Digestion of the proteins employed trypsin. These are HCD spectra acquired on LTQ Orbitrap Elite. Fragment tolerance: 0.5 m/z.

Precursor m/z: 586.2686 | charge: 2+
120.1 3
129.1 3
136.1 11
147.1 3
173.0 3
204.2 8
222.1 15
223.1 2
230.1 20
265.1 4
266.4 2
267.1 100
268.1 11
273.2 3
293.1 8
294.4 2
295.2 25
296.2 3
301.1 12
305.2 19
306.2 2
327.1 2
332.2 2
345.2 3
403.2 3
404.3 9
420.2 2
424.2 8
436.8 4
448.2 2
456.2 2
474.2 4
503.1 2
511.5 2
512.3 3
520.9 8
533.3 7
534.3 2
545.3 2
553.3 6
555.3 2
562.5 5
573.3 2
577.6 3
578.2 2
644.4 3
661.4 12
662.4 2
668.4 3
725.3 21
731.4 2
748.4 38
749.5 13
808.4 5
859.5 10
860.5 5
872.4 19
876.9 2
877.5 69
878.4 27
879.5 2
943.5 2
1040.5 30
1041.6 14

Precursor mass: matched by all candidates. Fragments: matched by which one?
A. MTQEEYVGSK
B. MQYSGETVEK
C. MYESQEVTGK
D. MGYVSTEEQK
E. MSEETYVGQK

C, MYESQEVTGK. b and y ion matches: 4 for A, 5 for B, 14 for C, 5 for D and 5 for E.

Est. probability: 99%
Matched peaks: 147.1: y1, 204.2: y2, 305.2: y3, 404.3: y4, 533.3: y5, 661.4: y6, 748.4: y7, 877.5: y8, 1040.5: y9, 520.9: y9 2+, 295.2: b2, 424.2: b3, 129.1: y1-H2O, 644.4: y6-NH3, 731.4: y7-NH3, 859.5: y8-H2O, 267.1: a2, 136.1: imm(Y), 534.3: y5 iso1, 662.4: y6 iso1, 749.5: y7 iso1, 878.4: y8 iso1, 1041.6: y9 iso1